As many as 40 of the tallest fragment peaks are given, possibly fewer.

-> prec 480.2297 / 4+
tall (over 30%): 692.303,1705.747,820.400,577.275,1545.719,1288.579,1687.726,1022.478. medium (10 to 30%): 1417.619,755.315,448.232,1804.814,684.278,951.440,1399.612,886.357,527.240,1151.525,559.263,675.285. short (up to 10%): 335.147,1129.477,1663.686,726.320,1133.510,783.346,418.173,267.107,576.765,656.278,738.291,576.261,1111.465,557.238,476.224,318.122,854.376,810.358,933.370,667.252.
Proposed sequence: LVC[+57.0215]KEHEAMKDELC[+57.0215]R
How sure: confident
Close rivals: none in contention
Modifications: carbamidomethylation on C3 and carbamidomethylation on C14
Calculated mass: 1916.8907 Da
Precursor mass error: -0.5 ppm
Explained intensity: 80%
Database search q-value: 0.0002
From protein: Microfibrillar-associated protein 5 (MFAP5, Q13361)
Protein positions: 127-141
Neutral mass: 1916.890 Da
Stretches of unproven order: C14-R15
Labelled peaks:
- y2, 335.147
- y3, 448.232
- y4, 577.275
- y5, 692.303
- y6, 820.400
- y7, 951.440
- y7(2+), 476.224
- y8, 1022.478
- y9, 1151.525
- y9(2+), 576.261
- y10, 1288.579
- y11, 1417.619
- y12, 1545.719
- y13, 1705.747
- y14, 1804.814
- y2-NH3, 318.122
- y4-H2O, 559.263
- y5-NH3, 675.285
- y9-H2O, 1133.510
- y11-H2O, 1399.612
- y13-H2O, 1687.726
- int(EH), 267.107
- int(C[+57.0215]KE), 418.173
- y9(2+) 13C, 576.765

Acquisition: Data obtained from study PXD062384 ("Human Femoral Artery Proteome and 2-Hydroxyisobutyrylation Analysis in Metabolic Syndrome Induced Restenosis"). Source species: Homo sapiens. Digestion: trypsin. Acquired on timsTOF Pro. Fragment m/z values are singly charged equivalents where a charge could be assigned, and as recorded otherwise.